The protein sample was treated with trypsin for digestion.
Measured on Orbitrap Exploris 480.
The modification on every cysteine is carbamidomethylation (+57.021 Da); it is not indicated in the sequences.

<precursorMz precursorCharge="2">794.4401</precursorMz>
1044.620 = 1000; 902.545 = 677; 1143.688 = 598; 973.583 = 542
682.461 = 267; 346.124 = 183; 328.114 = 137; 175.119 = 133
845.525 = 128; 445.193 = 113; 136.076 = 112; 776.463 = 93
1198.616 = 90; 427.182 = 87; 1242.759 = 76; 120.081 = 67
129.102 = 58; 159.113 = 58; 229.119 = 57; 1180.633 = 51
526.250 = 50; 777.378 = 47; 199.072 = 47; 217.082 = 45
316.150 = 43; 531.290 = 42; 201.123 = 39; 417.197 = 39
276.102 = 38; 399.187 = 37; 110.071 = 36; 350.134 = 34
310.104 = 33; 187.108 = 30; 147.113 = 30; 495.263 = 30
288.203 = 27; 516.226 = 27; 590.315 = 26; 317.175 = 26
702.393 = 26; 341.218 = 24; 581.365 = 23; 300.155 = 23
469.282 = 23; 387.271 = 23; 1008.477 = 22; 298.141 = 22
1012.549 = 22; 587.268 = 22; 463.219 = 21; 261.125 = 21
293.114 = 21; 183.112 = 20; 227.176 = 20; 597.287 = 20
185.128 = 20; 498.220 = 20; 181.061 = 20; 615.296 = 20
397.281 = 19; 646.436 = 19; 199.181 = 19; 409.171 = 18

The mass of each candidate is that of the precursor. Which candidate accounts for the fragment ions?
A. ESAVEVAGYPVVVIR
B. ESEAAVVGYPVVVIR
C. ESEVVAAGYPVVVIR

C. Matched b and y ions stand at 10 for A, 10 for B and 14 for C.

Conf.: high, 99%
Marked peaks: 136.076 Y immonium; 175.119 y1; 199.072 b2-H2O; 201.123 int(EV-CO); 217.082 b2; 229.119 int(EV); 261.125 int(YP); 288.203 y2; 298.141 int(SEV-H2O); 316.150 int(SEV); 328.114 b3-H2O; 341.218 int(VVAA); 346.124 b3; 387.271 y3; 417.197 a4; 427.182 b4-H2O; 445.193 b4; 526.250 b5-H2O; 597.287 b6-H2O; 615.296 b6; 682.461 y6; 845.525 y7; 902.545 y8; 973.583 y9; 1044.620 y10; 1143.688 y11; 1242.759 y12